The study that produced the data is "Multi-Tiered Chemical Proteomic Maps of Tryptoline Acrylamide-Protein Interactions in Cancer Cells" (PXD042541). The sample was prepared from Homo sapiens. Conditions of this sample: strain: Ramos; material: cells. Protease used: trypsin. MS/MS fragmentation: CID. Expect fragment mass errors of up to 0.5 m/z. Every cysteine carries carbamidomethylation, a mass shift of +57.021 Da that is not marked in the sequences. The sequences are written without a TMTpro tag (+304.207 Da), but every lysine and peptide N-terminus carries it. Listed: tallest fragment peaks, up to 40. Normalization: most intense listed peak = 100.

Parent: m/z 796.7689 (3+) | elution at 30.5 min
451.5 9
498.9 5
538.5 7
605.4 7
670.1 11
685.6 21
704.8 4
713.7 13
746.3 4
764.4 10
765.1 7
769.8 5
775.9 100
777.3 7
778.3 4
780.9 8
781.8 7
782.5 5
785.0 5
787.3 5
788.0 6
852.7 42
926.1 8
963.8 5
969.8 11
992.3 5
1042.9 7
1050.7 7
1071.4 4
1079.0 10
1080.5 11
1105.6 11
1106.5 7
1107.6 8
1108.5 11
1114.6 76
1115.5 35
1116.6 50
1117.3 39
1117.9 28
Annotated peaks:
451.5 y(1)
538.5 y(2)
670.1 b(6)²⁺
685.6 y(3)
713.7 b(7)²⁺
782.5 y(4)-H2O
852.7 b(9)²⁺
926.1 b(10)²⁺
963.8 y(5)
969.8 b(11)²⁺
992.3 y(11)²⁺
1050.7 y(6)
Sequence: TQNKEESYDFSK 0.99
Modifications: only the fixed ones; Calculated mass: 2387.2790 Da; Precursor mass error: +2.4 ppm; Matched intensity: 23%; Cleavages seen: 6 of 11; Protein match: Tight junction protein 2 (TJP2, Q9UDY2); Protein positions: 1000-1011; Organism: Homo sapiens; Residues whose order the peaks leave open: Q2-E6, Y8-D9